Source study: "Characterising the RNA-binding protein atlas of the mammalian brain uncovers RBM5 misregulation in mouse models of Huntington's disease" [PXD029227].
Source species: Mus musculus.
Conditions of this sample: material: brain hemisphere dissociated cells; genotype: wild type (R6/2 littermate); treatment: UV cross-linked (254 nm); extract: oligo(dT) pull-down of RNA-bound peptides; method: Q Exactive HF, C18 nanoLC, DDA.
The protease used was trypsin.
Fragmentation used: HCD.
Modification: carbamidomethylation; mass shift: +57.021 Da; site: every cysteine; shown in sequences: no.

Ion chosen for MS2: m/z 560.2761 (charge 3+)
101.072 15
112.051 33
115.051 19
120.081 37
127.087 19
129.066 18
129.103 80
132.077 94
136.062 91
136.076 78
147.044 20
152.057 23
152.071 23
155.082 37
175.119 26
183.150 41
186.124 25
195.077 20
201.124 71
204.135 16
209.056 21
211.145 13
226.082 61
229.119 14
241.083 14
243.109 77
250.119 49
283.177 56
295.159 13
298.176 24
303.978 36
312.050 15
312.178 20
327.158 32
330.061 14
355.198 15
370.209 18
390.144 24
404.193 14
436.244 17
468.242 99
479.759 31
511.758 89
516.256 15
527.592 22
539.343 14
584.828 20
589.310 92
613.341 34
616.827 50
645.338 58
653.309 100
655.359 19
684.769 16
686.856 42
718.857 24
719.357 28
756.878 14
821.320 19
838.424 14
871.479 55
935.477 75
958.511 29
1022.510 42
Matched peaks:
653.309	y_5
468.242	y_8++
589.310	y_5-CH4SO
511.758	y_9++
243.109	b_2
935.477	y_8
226.082	b_2-NH3
645.338	y_12++
283.177	internal-PGK
871.479	y_8-CH4SO
616.827	y_11++
1022.510	y_9
686.856	y_13-CH4SO++
120.081	imm. F
613.341	y_12-CH4SO++
327.158	y_5++
479.759	y_9-CH4SO++
958.511	y_9-CH4SO
719.357	y_13++ 13C
175.119	y_1
298.176	internal-PIS
718.857	y_13++
390.144	b_3
584.828	y_11-CH4SO++
370.209	internal-SPGK
436.244	y_8-CH4SO++
355.198	internal-GPIS
101.072	imm. Q
838.424	y_7
295.159	y_5-CH4SO++
Candidate peptides:
  NQM[Oxidation]GPISPGKPM[Oxidation]FSR, probability 99%
Formula: C71H115N21O22S2
Intensity explained: 56%
Bond coverage: 8 of 14
Protein match: Constitutive coactivator of PPAR-gamma-like protein 2 (Fam120c, Q8C3F2)
Position in protein: 430-444
Precursor neutral mass: 1677.806 Da
Order taken from the database: N1-Q2, P5-I6, G9-K10, P11-S14